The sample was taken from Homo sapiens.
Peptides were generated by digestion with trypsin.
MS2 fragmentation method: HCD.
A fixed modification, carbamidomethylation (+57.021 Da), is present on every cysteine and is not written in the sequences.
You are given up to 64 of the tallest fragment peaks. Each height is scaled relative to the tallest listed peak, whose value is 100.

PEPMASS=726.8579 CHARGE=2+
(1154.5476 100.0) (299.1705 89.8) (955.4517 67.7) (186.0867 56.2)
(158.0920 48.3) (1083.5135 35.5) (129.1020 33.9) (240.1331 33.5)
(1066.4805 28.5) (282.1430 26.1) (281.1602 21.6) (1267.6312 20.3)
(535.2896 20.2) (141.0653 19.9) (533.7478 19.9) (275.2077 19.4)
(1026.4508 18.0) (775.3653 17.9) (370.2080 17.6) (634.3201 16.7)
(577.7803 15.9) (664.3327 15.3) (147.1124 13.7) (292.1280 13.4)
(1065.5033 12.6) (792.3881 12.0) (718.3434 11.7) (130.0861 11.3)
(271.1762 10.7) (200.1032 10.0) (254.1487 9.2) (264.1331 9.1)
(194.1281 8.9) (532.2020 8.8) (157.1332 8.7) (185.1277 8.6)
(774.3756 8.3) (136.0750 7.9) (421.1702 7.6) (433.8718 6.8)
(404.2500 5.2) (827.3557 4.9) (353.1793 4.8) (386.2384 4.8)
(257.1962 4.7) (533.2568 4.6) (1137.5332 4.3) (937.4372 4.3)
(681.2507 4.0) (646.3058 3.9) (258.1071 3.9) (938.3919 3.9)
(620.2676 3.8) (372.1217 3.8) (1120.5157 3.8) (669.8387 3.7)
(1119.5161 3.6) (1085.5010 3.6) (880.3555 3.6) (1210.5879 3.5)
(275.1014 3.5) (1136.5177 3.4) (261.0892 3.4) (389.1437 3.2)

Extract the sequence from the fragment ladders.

The precursor at m/z 726.8579, charge 2+, has a neutral mass of 1451.701 Da.

Series: y; read from: C-terminus; start: water plus a proton (19.018):
y1 147.1124: +128.0946 = K
y2 275.2077: +128.0953 = K
y3 404.2500: +129.0423 = E
y4 535.2896: +131.0396 = M
y5 664.3327: +129.0431 = E
y6 792.3881: +128.0554 = Q
y7 955.4517: +163.0636 = Y
y8 1083.5135: +128.0618 = Q
y9 1154.5476: +71.0341 = A
y10 1267.6312: +113.0836 = L/I
What remains between the final y ion and the whole peptide (MH+)? 185.08 = tentatively A + N, or G + Q, order unknown

b fragments, read from the N-terminus, starting with one proton (1.007):
b2 186.0867: +185.0794 = tentatively A + N, or G + Q, order unknown
b3 299.1705: +113.0838 = L/I
b4 370.2080: +71.0375 = A

The steps fix [gap 185.0794]LAQYQEMEKK, where a mass stands for residues that they leave open. Each L may be isoleucine.

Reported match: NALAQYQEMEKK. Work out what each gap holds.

Gap 185.0794 -> NA (185.080)
The peptide's calculated mass is 1451.708 Da.

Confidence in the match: 99%
Annotation: 147.1124 is y1, 275.2077 is y2, 404.2500 is y3, 535.2896 is y4, 664.3327 is y5, 792.3881 is y6, 955.4517 is y7, 1083.5135 is y8, 1154.5476 is y9, 577.7803 is y9 2+, 1267.6312 is y10, 634.3201 is y10 2+, 669.8387 is y11 2+, 186.0867 is b2, 299.1705 is b3, 370.2080 is b4, 129.1020 is y1-H2O, 130.0861 is y1-NH3, 257.1962 is y2-H2O, 386.2384 is y3-H2O, 774.3756 is y6-H2O, 775.3653 is y6-NH3, 937.4372 is y7-H2O, 1065.5033 is y8-H2O, 1066.4805 is y8-NH3, 533.2568 is y8-H2O 2+, 533.7478 is y8-NH3 2+, 281.1602 is b3-H2O, 282.1430 is b3-NH3, 353.1793 is b4-NH3, 158.0920 is a2, 271.1762 is a3, 718.3434 is p-NH3 2+, 157.1332 is int(AL-CO), 185.1277 is int(AL), 200.1032 is int(AQ), 258.1071 is int(QE), 261.0892 is int(EM), 264.1331 is int(QY-CO), 292.1280 is int(QY), 421.1702 is int(YQE), 136.0750 is Y immonium